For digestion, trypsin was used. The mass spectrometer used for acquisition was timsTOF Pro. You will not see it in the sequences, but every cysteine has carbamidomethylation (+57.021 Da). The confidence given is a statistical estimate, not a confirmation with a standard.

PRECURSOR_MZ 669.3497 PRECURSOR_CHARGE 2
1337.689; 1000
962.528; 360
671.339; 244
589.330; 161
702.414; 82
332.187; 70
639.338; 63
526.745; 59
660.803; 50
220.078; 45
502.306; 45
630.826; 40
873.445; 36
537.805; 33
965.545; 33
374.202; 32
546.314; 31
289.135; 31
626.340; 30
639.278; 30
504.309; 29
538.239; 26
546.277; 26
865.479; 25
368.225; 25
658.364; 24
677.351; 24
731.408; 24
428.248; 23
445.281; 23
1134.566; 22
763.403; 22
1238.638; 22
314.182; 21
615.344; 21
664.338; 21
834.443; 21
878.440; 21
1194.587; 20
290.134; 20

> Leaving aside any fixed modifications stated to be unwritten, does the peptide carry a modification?
No.

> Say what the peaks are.
332.187 y3
445.281 y4
502.306 y5
589.330 y6
702.414 y7
865.479 y8
962.528 y9
1134.566 b10
314.182 y3-H2O
428.248 y4-NH3
220.078 a2
1337.689 parent

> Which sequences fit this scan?
1) SCKPYISGIQGK [0.99]

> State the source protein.
Phospholipid/glycerol acyltransferase domain-containing protein (SAMN05444388_101869, A0A1M5HHW2), residues 98 to 109.